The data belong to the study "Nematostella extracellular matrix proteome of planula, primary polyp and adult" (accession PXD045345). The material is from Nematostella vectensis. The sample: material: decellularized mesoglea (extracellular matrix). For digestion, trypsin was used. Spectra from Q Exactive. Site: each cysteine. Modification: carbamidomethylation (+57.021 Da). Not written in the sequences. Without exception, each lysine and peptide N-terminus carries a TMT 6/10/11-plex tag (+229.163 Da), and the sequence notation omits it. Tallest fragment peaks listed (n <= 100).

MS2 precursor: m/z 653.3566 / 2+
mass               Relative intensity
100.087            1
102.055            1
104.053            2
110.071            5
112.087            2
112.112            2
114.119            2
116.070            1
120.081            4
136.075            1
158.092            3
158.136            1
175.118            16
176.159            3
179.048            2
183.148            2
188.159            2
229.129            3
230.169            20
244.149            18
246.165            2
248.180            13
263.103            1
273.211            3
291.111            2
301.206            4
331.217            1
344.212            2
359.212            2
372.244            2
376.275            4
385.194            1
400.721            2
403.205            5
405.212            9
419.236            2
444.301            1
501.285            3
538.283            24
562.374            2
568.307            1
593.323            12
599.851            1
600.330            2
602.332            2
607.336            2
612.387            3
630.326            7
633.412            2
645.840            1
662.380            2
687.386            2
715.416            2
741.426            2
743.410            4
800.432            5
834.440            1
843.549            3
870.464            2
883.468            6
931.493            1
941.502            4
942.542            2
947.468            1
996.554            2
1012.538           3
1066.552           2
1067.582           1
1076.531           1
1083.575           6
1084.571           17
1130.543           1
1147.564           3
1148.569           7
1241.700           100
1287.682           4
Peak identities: 175.118 y1 | 301.206 b1 | 372.244 b2 | 501.285 b3 | 630.326 b4 | 743.410 b5 | 800.432 b6 | 947.468 b7 | 158.092 y1-17 | 229.129 y2-17 | 741.426 y7-64 | 870.464 y8-64 | 941.502 y9-64 | 883.468 b7-64 | 996.554 b8-64 | 273.211 a1 | 602.332 a4 | 715.416 a5 | 102.055 imm(E) | 104.053 imm(M) | 112.087 imm(R-17) | 230.169 tag ion
Top hit: AAEEIGM[Oxidation]IAR, 0.90
Chemical formula: C52[13C]4H97N14[15N]O18S
Calculated mass: 1304.6961 Da
Error: +1.9 ppm
Intensity explained: 24%
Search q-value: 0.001
Species: Nematostella vectensis
Precursor neutral mass: 1304.699 Da